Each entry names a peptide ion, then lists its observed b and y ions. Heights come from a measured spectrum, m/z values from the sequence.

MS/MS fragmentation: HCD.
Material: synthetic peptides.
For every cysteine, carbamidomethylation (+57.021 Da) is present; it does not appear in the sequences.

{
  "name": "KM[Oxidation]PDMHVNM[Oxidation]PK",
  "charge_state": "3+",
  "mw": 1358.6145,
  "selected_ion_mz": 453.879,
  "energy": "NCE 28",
  "mz_values": [542.749, 436.710, 604.312, 488.217, 371.189, 505.244, 244.166, 378.662, 616.267, 619.258, 147.113, 741.371, 276.138, 485.218, 428.196, 558.735, 391.201, 756.317, 872.412],
  "intensity_values": [100, 76, 60, 41, 33, 32, 27, 24, 24, 20, 19, 19, 16, 16, 11, 8, 7, 6, 3],
  "ion": ["y9++", "y7++", "y5", "b4", "y6++", "y4", "y2", "b6++", "y10++", "b5", "y1", "y6", "b2", "b8++", "b7++", "b9++", "y3", "b6", "y7"]
}

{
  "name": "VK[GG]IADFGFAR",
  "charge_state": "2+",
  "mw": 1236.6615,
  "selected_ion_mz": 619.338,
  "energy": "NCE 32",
  "mz_values": [896.462, 783.378, 597.314, 712.341, 569.804, 342.214, 455.298, 450.246, 175.119, 1138.600, 246.156, 393.224, 526.335, 641.362],
  "intensity_values": [100, 59, 35, 16, 13, 11, 7, 6, 4, 4, 2, 1, 1, 1],
  "ion": ["y8", "y7", "y5", "y6", "y9++", "b2", "b3", "y4", "y1", "y9", "y2", "y3", "b4", "b5"]
}

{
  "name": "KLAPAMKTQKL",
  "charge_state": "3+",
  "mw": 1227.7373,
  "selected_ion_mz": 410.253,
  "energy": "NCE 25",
  "mz_values": [458.768, 494.286, 550.828, 132.102, 489.303, 549.329, 481.313, 617.398, 612.354, 313.223, 916.528, 260.197, 485.281, 309.203, 748.439, 819.476, 374.723, 242.186, 388.255, 987.566, 245.155, 969.555],
  "intensity_values": [100, 67, 48, 29, 29, 27, 19, 19, 14, 13, 12, 11, 10, 8, 8, 7, 6, 3, 3, 3, 2, 2],
  "ion": ["y8++", "y9++", "y10++", "y1", "y4", "b10++", "b5", "y5", "b6", "b3", "y8", "y2", "b9++", "y5++", "y6", "y7", "y6++", "b2", "y3", "y9", "y4++", "b9"]
}

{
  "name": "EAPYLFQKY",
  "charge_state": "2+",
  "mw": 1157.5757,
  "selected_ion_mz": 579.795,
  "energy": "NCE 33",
  "mz_values": [479.755, 698.387, 310.176, 585.303, 861.451, 958.503, 182.081, 438.235, 201.087, 293.155, 298.140, 574.287, 721.356],
  "intensity_values": [100, 61, 57, 49, 44, 40, 27, 18, 15, 6, 4, 2, 2],
  "ion": ["y7++", "y5", "y2", "y4", "y6", "y7", "y1", "y3", "b2", "y4++", "b3", "b5", "b6"]
}

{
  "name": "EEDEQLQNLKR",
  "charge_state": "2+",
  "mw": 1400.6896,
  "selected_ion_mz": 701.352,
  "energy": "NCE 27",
  "mz_values": [658.399, 771.484, 572.309, 175.119, 514.796, 530.341, 899.542, 303.214, 1143.612, 636.831, 259.092, 416.298, 1028.585, 631.221, 374.119, 503.162, 744.305, 450.275, 1099.490, 872.363, 986.406, 1227.585, 386.245],
  "intensity_values": [100, 98, 81, 61, 61, 57, 55, 34, 34, 31, 19, 19, 19, 17, 13, 13, 13, 12, 9, 4, 4, 4, 2],
  "ion": ["y5", "y6", "y9++", "y1", "y8++", "y4", "y7", "y2", "y9", "y10++", "b2", "y3", "y8", "b5", "b3", "b4", "b6", "y7++", "b9", "b7", "b8", "b10", "y6++"]
}

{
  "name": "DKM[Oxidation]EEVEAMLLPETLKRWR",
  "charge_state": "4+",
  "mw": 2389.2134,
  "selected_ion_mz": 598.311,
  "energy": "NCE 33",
  "mz_values": [543.314, 656.398, 599.856, 757.437, 721.919, 821.958, 649.250, 948.398, 362.545, 748.318, 430.267, 877.361, 175.119, 1079.438, 474.703, 439.184, 494.788, 325.129, 520.207, 871.493, 1192.522, 244.129, 374.663, 1085.621],
  "intensity_values": [100, 56, 49, 35, 33, 13, 10, 10, 7, 7, 6, 6, 5, 5, 4, 3, 3, 2, 2, 2, 2, 1, 1, 1],
  "ion": ["y8++", "y10++", "y9++", "y12++", "y11++", "y13++", "b5", "b8", "y8+++", "b6", "y6++", "b7", "y1", "b9", "b8++", "b7++", "y7++", "b5++", "b4", "y14++", "b10", "b2", "b6++", "y8"]
}

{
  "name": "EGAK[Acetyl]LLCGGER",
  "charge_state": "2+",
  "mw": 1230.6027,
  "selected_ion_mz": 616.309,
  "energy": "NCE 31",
  "mz_values": [691.319, 804.403, 578.235, 418.204, 974.509, 428.214, 175.119, 487.758, 187.071, 541.298, 361.183, 304.162, 1102.567],
  "intensity_values": [100, 84, 63, 25, 16, 9, 7, 7, 5, 4, 2, 1, 1],
  "ion": ["y6", "y7", "y5", "y4", "y8", "b4", "y1", "y8++", "b2", "b5", "y3", "y2", "y10"]
}

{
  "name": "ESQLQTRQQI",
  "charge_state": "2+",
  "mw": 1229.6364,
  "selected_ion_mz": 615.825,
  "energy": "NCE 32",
  "mz_values": [773.426, 645.368, 886.510, 544.320, 345.140, 1014.569, 843.432, 971.490, 458.225, 132.102, 217.082, 260.160, 1099.549, 387.217, 388.219, 550.278, 1101.601, 586.283],
  "intensity_values": [100, 76, 67, 24, 22, 12, 11, 9, 7, 5, 4, 4, 3, 2, 2, 2, 2, 1],
  "ion": ["y6", "y5", "y7", "y4", "b3", "y8", "b7", "b8", "b4", "y1", "b2", "y2", "b9", "y6++", "y3", "b9++", "y9", "b5"]
}

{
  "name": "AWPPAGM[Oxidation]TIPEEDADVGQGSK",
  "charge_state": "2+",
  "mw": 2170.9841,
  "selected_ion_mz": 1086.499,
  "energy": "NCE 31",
  "mz_values": [957.941, 1231.544, 575.315, 476.246, 258.124, 291.166, 761.379, 909.415, 234.145, 690.342, 876.406, 941.455, 1344.628, 1817.822, 147.113, 419.225, 1005.448, 1445.675],
  "intensity_values": [100, 21, 10, 9, 8, 5, 5, 3, 2, 2, 2, 2, 2, 2, 1, 1, 1, 1],
  "ion": ["y19++", "y12", "y6", "y5", "b2", "y3", "y8", "y18++", "y2", "y7", "y9", "b9", "y13", "y18", "y1", "y4", "y10", "y14"]
}

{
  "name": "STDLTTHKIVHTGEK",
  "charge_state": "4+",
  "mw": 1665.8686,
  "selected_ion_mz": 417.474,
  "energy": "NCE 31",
  "mz_values": [625.846, 147.113, 524.799, 434.225, 189.087, 417.567, 575.322, 493.604, 571.283, 783.436, 670.352, 682.388, 911.531, 455.261, 333.177, 456.269, 739.902, 286.145, 527.286, 411.891, 696.367, 383.884, 350.201, 442.727, 276.155, 1048.590],
  "intensity_values": [100, 66, 56, 55, 54, 47, 42, 41, 40, 37, 36, 32, 32, 25, 19, 18, 18, 15, 9, 8, 8, 6, 5, 5, 4, 4],
  "ion": ["y11++", "y1", "y9++", "y4", "b2", "y11+++", "y10++", "y13+++", "y5", "y7", "y6", "y12++", "y8", "y12+++", "y3", "y8++", "y13++", "y5++", "y14+++", "b11+++", "b13++", "y10+++", "y9+++", "b8++", "y2", "y9"]
}

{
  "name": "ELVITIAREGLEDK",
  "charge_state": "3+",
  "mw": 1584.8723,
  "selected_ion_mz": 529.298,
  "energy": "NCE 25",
  "mz_values": [566.304, 622.846, 672.380, 515.780, 243.134, 459.238, 262.140, 342.202, 728.922, 147.113, 423.719, 561.288],
  "intensity_values": [100, 74, 45, 16, 9, 9, 4, 3, 3, 1, 1, 1],
  "ion": ["y10++", "y11++", "y12++", "y9++", "b2", "y8++", "y2", "b3", "y13++", "y1", "y7++", "y5"]
}

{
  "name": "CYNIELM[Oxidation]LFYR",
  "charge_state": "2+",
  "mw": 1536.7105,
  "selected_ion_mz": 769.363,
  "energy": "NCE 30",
  "mz_values": [438.144, 324.101, 987.497, 858.454, 1214.624, 1100.581, 485.251, 745.370, 598.335, 338.182, 175.119, 551.228, 680.271, 793.355],
  "intensity_values": [100, 68, 68, 38, 36, 27, 23, 23, 21, 20, 18, 14, 4, 1],
  "ion": ["b3", "b2", "y7", "y6", "y9", "y8", "y3", "y5", "y4", "y2", "y1", "b4", "b5", "b6"]
}

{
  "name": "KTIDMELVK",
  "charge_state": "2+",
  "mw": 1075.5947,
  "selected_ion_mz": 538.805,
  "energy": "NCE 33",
  "mz_values": [948.507, 147.113, 847.459, 831.428, 734.375, 246.181, 718.344, 619.348, 930.496, 359.265, 230.150, 458.261, 488.308, 589.301, 343.234],
  "intensity_values": [100, 96, 76, 58, 51, 49, 49, 33, 33, 31, 13, 13, 13, 11, 4],
  "ion": ["y8", "y1", "y7", "b7", "y6", "y2", "b6", "y5", "b8", "y3", "b2", "b4", "y4", "b5", "b3"]
}

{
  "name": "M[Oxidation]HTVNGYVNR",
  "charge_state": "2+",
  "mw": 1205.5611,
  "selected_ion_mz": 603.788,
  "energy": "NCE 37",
  "mz_values": [922.474, 821.426, 285.102, 722.358, 608.315, 175.119, 530.270, 386.149, 1059.533, 289.162, 388.230, 551.294, 485.218, 656.282, 819.345],
  "intensity_values": [100, 60, 57, 51, 21, 20, 11, 10, 8, 6, 6, 4, 1, 1, 1],
  "ion": ["y8", "y7", "b2", "y6", "y5", "y1", "y9++", "b3", "y9", "y2", "y3", "y4", "b4", "b6", "b7"]
}